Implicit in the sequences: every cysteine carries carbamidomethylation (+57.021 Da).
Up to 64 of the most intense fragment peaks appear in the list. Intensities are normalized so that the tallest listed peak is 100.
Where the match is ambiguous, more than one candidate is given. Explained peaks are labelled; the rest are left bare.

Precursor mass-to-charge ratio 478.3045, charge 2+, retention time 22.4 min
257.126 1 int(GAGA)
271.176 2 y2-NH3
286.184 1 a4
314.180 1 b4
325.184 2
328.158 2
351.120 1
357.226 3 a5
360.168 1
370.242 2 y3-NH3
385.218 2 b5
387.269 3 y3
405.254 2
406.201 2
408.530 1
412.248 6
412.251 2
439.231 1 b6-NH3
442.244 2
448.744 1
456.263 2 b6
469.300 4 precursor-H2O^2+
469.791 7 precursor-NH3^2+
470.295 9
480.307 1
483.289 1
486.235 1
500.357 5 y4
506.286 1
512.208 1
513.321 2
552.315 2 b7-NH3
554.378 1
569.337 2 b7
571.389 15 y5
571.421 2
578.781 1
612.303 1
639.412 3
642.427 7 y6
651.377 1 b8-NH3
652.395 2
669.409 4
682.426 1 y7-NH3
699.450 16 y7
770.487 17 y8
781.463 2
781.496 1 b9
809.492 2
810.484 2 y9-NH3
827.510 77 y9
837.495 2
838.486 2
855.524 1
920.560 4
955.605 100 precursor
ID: KGAGAALVIR (confident, 99%)
Backbone bonds with an ion: 8 of 9
Taxon: Caulobacter vibrioides
Residues the ladder does not order: V8-I9

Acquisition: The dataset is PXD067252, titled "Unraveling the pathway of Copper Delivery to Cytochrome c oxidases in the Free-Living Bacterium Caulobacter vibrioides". Species of origin: Caulobacter vibrioides NA1000. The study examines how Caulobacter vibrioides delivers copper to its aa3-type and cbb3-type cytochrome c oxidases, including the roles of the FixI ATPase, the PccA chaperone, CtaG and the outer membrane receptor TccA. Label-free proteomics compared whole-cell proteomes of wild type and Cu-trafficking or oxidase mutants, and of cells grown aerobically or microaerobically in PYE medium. Recorded for this sample: strain: NA1000; material: whole cells. Digestion of the proteins employed trypsin. Tandem mass spectra were obtained on timsTOF Pro.